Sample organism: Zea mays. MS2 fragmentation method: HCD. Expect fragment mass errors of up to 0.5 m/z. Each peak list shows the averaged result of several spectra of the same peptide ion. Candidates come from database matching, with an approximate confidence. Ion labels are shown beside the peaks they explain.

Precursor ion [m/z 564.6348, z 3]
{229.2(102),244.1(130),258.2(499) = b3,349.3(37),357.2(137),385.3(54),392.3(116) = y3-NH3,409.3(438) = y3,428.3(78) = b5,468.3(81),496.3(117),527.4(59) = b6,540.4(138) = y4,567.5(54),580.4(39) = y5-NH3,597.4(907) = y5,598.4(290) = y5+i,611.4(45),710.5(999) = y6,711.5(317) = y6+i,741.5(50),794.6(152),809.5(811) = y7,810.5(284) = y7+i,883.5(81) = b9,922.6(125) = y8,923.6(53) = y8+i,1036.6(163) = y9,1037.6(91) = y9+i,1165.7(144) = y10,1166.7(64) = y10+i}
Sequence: AADLGVENIVIGMPHR
Confidence: 0.99
Modified residues: none | Chemical formula: C73H122N22O22S | Explained intensity: 86% | Bonds covered: 10 of 15 | Residues the ladder does not order: A1-D3, L4-G5, P14-R16